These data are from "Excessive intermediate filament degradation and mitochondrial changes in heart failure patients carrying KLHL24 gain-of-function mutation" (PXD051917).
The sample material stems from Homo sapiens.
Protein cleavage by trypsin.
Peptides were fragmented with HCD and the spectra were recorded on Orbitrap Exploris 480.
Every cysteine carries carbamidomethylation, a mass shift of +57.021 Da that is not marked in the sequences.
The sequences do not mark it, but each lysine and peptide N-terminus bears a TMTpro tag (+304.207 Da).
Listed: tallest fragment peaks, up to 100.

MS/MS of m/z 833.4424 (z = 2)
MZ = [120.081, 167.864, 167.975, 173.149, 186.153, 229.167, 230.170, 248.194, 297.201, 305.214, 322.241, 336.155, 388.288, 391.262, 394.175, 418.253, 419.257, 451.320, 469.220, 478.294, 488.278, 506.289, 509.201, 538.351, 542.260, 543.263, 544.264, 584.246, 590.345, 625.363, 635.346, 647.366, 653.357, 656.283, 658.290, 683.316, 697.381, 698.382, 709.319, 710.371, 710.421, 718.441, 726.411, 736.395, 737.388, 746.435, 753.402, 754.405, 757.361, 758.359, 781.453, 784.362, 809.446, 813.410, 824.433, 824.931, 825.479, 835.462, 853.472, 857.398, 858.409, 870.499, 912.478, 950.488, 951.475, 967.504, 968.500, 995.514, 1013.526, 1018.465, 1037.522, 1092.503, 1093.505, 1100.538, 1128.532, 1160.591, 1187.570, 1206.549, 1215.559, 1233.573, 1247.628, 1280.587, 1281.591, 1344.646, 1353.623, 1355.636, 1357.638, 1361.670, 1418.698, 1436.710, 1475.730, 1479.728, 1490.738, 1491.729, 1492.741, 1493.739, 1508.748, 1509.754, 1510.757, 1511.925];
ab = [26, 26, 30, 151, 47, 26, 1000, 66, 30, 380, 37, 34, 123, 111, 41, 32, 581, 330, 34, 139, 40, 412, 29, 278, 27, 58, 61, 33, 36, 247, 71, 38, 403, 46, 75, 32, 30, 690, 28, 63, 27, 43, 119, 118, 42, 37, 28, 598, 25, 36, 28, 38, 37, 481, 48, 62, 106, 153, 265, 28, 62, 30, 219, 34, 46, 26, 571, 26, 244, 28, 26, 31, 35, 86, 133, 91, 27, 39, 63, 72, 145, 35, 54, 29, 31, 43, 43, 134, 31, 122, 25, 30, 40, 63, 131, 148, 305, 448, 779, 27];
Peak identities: imm. F 120.081 | tag ion 305.214 | int(SFT) 336.155 | a1 391.262 | b1 419.257 | y1 451.320 | a2 478.294 | b2-H2O 488.278 | b2 506.289 | y2 538.351 | a3 625.363 | b3-H2O 635.346 | b3 653.357 | y3 698.382 | a4 726.411 | b4-H2O 736.395 | b4 754.405 | y4 813.410 | p-H2O++ 824.433 | p-NH3++ 824.931 | a5 825.479 | b5-H2O 835.462 | b5 853.472 | y5 912.478 | b6-H2O 950.488 | b6-NH3 951.475 | b6 968.500 | y6-H2O 995.514 | y6 1013.526 | a7 1100.538 | b7 1128.532 | y7 1160.591 | a8 1187.570 | b8 1215.559 | y8 1247.628
Top hit: NSFTVDCSK
Reliability: 0.99
Elemental formula: C59[13C]14H118N14[15N]4O23S
Bond coverage: 8 of 8
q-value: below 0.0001
From protein: Filamin-C (FLNC, Q14315)
Position in protein: 2654-2662
Order taken from the database: none